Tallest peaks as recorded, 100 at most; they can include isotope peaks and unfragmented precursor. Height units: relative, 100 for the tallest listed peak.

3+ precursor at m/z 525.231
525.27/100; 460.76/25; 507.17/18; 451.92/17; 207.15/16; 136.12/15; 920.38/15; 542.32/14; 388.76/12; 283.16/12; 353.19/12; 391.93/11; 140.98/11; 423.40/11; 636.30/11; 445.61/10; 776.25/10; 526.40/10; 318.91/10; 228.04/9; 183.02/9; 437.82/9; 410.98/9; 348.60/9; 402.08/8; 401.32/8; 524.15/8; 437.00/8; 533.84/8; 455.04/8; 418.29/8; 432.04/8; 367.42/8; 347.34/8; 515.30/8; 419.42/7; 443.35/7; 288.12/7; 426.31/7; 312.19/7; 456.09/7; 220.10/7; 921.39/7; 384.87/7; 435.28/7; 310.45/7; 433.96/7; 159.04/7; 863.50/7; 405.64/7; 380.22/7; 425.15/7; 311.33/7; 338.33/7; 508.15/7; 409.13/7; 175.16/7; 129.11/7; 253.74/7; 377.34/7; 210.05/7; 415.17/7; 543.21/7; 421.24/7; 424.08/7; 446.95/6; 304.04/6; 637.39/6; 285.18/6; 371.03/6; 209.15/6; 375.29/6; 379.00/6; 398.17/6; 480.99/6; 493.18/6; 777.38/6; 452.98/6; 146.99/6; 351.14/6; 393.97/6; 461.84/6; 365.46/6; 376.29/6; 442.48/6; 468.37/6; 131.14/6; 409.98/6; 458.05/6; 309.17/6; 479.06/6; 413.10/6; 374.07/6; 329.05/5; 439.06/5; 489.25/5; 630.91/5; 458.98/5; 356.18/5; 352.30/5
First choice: ASSFYGSAS[Phospho]PNHLR
Assignment confidence: near certain
Mods: phosphorylation on S9
Molecular formula: C65H97N20O24P
Share of listed intensity explained: 14%
Cleavages seen: 6 of 13
Taxon: Mus musculus
Peaks accounted for:
- 175.16: y1 +R
- 288.12: y2 +L
- 425.15: y3 +H
- 636.30: y5 +PN
- 437.82: y7++ +AS[Phospho]
- 159.04: b2 +AS
- 131.14: a2
- 388.76: y7-H3PO4++ or y10-H2O+++
- 460.76: y9-H3PO4++ or b9-H2O++
- 920.38: y9-H3PO4 or b9-H2O
- 136.12: Imm-Y

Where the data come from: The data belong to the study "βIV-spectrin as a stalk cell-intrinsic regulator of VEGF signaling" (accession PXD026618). The sample analysed here came from Mus musculus. Experimental condition: material: endothelial cells; extract: phosphopeptide enrichment, Fe-NTA. Instrument of acquisition: Orbitrap Fusion Lumos. Fragment tolerance: 0.5 m/z.